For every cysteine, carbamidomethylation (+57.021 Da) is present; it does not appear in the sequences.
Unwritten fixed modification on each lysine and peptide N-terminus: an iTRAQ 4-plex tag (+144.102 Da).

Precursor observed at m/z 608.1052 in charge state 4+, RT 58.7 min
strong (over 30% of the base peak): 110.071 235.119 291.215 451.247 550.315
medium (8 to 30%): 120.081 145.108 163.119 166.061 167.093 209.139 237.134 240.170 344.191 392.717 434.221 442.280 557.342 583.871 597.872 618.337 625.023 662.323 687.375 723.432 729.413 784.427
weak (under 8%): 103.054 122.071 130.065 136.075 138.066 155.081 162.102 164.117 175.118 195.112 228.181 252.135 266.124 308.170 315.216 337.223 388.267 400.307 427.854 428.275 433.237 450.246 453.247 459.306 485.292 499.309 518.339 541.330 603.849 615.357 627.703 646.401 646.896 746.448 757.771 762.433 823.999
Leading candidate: VALEGLRPTIPPGISPHVCK (confidence 0.99)
Modified residues: only the fixed ones; Elemental formula: C104[13C]6H185N29[15N]2O28S; Error: +2.0 ppm; Bond coverage: 13 of 19; Protein match: Scaffold protein ILK (ILK, Q13418); Location: 404-423; Observed mass: 2428.392 Da; Order not shown by the fragments: L3-E4, G5-R7, P8-T9, P12-G13, I14-S15
Identified fragments: 291.215: y1+ +K, 451.247: y2+ +C, 550.315: y3+ +V, 687.375: y4+ +H, 344.191: y4++, 784.427: y5+ +P, 392.717: y5++, 618.337: y10++, 625.023: y16+++, 729.413: y19+++ +ALE, 315.216: b2+ +VA, 557.342: b4+ +LE, 442.280: b7++ +GLR, 541.330: b9++ +PT, 597.872: b10++ +I, 646.401: b11++ +P, 723.432: b13++ +PG, 433.237: y2-H2O+, 434.221: y2-NH3+, 400.307: a3+, 603.849: prec-NH3++++, 155.081: int(PG), 195.112: int(PP), 209.139: int(HV-CO), 235.119: int(PH), 237.134: int(HV), 252.135: int(PPG), 110.071: imm H, 145.108: intact tag

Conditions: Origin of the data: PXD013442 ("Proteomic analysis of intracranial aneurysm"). The sample is from Homo sapiens. Sample details: material: brain vessel tissue; groups in itraq mix: control and three intracranial aneurysm subgroups (pooled). Proteins were proteolysed with trypsin. Recorded with HCD fragmentation (instrument: LTQ Orbitrap).